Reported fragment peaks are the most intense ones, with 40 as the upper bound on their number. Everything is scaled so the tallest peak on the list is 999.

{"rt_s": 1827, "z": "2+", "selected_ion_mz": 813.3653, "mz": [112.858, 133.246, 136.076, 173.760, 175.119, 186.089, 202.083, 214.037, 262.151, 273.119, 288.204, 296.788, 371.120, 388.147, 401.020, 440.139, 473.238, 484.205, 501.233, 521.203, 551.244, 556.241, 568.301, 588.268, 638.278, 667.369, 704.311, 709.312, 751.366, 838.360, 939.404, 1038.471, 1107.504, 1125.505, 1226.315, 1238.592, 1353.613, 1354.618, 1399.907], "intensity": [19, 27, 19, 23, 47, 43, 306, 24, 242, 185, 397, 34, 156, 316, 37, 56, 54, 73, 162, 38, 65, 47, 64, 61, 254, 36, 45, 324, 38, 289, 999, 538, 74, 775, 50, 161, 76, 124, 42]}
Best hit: SNADLSVTEASSSDSR - 99%
Modified residues: none; Mass error: -1.0 ppm; Cleavages seen: 12 of 15; Observed mass: 1624.716 Da
Matched peaks: {"y1": 175.119, "internal NA": 186.089, "b2": 202.083, "y2": 262.151, "b3": 273.119, "b4-17": 371.120, "b4": 388.147, "a5": 473.238, "b5-17": 484.205, "b5": 501.233, "y5": 551.244, "b6": 588.268, "y6": 638.278, "y14-17^2": 704.311, "y7": 709.312, "y8": 838.360, "y9": 939.404, "y10": 1038.471, "y11-18": 1107.504, "y11": 1125.505, "y12": 1238.592, "y13": 1353.613, "y13 13C": 1354.618}

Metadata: The sample was prepared from Homo sapiens. Fragmented using HCD.